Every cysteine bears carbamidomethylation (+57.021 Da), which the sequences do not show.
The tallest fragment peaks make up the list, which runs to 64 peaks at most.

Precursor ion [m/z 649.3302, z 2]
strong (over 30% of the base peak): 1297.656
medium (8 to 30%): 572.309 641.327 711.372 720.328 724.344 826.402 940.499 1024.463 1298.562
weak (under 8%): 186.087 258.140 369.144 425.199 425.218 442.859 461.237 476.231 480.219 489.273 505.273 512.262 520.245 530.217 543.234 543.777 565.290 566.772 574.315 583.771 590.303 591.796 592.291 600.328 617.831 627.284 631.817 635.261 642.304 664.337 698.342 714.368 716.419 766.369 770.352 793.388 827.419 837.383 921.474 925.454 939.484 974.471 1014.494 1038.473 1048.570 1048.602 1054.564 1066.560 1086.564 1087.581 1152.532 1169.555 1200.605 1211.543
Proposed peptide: PNFLDHINAEK 0.99
Modified residues: none
Theoretical neutral mass: 1296.6463 Da
Precursor mass error: -0.3 ppm
Explained intensity: 43%
Bond coverage: 8 of 10
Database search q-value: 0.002
Source protein: Adenylate kinase 7 (Ak7, Q9D2H2)
Taxon: Mus musculus
Precursor neutral mass: 1296.646 Da
Peptide ends: one end was not made by the enzyme
Annotated peaks:
ion	m/z
y2-H2O	258.140
y4	461.237
b8 2+	476.231
DHIN internal	480.219
y9 2+	543.777
y5	574.315
y10-H2O 2+	591.796
y10-NH3 2+	592.291
y6	711.372
b6	724.344
y7	826.402
y8-H2O	921.474
y8	939.484
y9	1086.564
y10	1200.605
p	1297.656

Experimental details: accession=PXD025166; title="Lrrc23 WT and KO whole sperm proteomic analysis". Biological source: Mus musculus. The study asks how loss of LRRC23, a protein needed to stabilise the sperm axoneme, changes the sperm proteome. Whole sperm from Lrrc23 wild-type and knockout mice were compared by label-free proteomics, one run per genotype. Recorded for this sample: material: sperm; genotype: wild type; extract: urea lysate, trypsin digest. The peptides come from proteins digested with trypsin. Instrument | timsTOF Pro.